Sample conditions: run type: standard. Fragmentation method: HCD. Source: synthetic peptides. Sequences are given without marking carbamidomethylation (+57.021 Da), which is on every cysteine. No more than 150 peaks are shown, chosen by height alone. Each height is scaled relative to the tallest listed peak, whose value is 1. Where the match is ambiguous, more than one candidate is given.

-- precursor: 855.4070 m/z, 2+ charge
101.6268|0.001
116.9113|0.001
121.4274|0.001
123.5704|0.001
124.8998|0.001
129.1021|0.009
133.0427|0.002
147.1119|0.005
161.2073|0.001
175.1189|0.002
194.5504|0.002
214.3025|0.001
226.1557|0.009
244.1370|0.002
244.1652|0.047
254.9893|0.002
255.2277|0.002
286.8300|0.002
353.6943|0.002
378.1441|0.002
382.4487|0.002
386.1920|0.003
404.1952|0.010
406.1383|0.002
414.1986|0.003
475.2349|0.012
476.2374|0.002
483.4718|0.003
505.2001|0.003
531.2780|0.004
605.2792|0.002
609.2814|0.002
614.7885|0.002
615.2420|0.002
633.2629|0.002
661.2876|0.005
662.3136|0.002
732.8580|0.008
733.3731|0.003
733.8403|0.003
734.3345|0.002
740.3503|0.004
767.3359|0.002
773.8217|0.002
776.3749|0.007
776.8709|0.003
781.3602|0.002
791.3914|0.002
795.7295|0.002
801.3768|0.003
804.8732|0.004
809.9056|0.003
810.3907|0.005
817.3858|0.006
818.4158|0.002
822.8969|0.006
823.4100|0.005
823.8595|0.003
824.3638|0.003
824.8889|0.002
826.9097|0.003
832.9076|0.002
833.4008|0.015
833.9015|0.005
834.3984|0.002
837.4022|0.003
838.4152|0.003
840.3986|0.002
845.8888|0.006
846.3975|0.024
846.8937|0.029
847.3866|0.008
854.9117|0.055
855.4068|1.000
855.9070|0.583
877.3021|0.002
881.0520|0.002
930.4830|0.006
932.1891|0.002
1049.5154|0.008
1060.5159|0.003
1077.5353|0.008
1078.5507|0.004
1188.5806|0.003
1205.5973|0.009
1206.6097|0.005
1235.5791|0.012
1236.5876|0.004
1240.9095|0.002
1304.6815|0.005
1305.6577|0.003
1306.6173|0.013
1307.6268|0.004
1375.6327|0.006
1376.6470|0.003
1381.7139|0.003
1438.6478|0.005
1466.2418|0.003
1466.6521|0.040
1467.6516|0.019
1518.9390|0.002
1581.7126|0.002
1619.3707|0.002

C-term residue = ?
That is lysine (K).

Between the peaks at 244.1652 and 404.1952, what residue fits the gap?
The gap equals 160.0300 and corresponds to cysteine (C) with carbamidomethylation, which has a residue mass of 160.0306.

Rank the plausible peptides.
TGSCVQFLRGEACPK [very strong, 99%]

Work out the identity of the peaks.
147.1119 is y1; 244.1652 is y2; 404.1952 is y3; 475.2349 is y4; 661.2876 is y6; 817.3858 is y7; 930.4830 is y8; 1077.5353 is y9; 1205.5973 is y10; 1304.6815 is y11; 732.8580 is y12 2+; 776.3749 is y13 2+; 804.8732 is y14 2+; 406.1383 is b4; 505.2001 is b5; 633.2629 is b6; 1049.5154 is b9; 1235.5791 is b11; 1306.6173 is b12; 1466.6521 is b13; 733.8403 is b13 2+; 129.1021 is y1-H2O; 226.1557 is y2-H2O; 1060.5159 is y9-NH3; 1188.5806 is y10-NH3; 615.2420 is b6-H2O; 609.2814 is b11-H2O 2+; 378.1441 is a4; 1438.6478 is a13; 846.3975 is prec-H2O 2+; 846.8937 is prec-NH3 2+; 855.4068 is prec 2+; 133.0427 is C(cam) immonium; 476.2374 is y4 M+1; 776.8709 is y13 2+ M+1; 855.9070 is prec 2+ M+1; 1206.6097 is y10 M+1; 1236.5876 is b11 M+1; 1307.6268 is b12 M+1; 1467.6516 is b13 M+1

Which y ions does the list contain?
y1, y2, y3, y4, y6, y7, y8, y9, y10, y11, y12, y13 and y14.

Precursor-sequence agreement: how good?
Theoretical m/z 855.4085; mass error -1.8 ppm.

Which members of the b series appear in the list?
b4, b5, b6, b9, b11, b12 and b13.